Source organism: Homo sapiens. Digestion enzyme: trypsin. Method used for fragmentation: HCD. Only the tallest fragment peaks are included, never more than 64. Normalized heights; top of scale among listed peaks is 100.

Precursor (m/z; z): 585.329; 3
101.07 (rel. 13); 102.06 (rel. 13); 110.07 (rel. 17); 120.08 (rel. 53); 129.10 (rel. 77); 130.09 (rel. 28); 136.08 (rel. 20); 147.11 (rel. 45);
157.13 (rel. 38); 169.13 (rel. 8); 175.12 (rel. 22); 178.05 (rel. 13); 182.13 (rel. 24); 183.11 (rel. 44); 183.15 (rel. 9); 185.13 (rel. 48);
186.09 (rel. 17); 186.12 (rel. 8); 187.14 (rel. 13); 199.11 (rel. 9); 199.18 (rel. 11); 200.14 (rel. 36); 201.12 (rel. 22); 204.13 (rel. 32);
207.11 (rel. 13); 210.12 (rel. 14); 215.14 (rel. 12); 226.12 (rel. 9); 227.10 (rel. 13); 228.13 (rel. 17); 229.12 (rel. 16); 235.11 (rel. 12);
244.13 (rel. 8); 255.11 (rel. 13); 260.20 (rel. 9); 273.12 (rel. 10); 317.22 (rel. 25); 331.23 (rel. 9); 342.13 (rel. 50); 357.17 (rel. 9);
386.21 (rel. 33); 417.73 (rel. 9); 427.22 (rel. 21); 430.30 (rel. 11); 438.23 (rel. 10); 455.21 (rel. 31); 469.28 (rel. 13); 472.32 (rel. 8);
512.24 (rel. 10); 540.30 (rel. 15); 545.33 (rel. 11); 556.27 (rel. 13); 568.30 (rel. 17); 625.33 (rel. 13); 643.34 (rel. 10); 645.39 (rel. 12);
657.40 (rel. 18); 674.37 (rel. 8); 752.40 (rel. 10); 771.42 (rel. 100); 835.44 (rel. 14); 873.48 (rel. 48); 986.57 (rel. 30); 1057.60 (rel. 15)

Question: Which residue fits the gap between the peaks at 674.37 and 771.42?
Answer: The match is proline (P): gap 97.05, residue mass 97.05.

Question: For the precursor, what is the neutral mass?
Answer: Multiplying (m/z − 1.00728) by 3 gives a neutral mass of 1752.965 Da.

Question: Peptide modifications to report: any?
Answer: No, none to report.

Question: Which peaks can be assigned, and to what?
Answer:
147.11,y(1)
204.13,y(2)
317.22,y(3)
430.30,y(4)
545.33,y(5)
674.37,y(6)
771.42,y(7)
386.21,y(7)^2+
228.13,b(2)
129.10,y(1)-18
130.09,y(1)-17
186.12,y(2)-18
210.12,b(2)-18
438.23,b(4)-18
427.22,b(8)-17^2+
101.07,a(1)
200.14,a(2)
342.13,int PED
455.21,int IPED
568.30,int PEDIL
102.06,imm E

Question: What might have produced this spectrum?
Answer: QVIDKGQTIPEDILGK (confidence 0.99)

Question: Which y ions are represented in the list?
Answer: y1, y2, y3, y4, y5, y6 and y7.

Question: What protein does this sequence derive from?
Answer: Dual specificity mitogen-activated protein kinase kinase 6 (MAP2K6, P52564), residues 142 to 157.

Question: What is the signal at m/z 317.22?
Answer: At m/z 317.22 the ion is y(3), which denotes the last 3 residues (LGK), charge 1+.